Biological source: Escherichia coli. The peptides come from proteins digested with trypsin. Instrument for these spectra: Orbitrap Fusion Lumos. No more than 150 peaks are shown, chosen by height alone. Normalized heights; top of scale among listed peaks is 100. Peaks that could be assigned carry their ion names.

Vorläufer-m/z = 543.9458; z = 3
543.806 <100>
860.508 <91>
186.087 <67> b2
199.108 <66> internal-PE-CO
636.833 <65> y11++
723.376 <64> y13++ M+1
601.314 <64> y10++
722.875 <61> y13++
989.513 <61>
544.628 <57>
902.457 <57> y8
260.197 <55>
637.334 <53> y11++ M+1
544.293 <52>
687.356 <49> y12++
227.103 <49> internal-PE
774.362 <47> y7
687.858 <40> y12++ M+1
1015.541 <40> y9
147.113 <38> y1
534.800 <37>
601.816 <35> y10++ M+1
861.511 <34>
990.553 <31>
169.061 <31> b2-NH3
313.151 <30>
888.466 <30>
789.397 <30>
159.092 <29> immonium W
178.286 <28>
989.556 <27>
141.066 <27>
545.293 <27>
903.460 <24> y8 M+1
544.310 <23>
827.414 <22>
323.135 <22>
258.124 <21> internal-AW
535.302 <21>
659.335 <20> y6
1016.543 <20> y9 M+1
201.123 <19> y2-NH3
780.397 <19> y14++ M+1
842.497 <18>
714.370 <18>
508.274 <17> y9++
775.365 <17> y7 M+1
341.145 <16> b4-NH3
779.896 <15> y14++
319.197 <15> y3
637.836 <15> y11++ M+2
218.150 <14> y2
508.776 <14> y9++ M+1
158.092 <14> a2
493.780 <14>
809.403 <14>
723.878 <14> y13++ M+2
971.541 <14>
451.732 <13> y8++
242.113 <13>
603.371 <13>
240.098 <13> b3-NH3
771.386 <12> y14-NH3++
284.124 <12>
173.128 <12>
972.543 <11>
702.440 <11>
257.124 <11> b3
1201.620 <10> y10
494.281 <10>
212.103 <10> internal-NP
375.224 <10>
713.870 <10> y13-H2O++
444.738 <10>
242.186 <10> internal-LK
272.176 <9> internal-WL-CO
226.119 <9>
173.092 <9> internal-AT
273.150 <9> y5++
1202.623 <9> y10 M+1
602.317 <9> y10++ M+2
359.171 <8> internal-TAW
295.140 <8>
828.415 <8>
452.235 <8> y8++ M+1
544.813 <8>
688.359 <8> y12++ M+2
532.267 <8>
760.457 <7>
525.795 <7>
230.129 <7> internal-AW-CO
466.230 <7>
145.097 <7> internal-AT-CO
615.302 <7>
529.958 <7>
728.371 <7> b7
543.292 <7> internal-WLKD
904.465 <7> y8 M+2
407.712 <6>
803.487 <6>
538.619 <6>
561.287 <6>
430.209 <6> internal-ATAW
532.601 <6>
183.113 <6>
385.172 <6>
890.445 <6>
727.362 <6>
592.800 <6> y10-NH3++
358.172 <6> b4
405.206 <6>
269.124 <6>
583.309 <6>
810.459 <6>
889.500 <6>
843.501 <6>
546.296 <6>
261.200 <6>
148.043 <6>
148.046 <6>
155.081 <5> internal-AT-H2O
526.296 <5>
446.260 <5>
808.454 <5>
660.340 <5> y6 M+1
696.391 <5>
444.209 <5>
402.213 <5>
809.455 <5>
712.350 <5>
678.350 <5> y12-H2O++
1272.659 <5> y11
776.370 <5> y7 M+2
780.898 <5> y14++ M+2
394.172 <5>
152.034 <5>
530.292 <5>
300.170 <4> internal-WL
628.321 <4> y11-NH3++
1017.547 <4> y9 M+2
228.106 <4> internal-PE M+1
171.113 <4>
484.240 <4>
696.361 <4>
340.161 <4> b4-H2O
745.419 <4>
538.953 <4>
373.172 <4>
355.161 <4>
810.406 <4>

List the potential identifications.
1. ANATAWLKDNPETAK | confident

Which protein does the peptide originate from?
Protein RecA (recA, P0A7G8), residues 304 to 318.

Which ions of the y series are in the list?
y1, y2, y3, y5, y6, y7, y8, y9, y10, y11, y12, y13 and y14.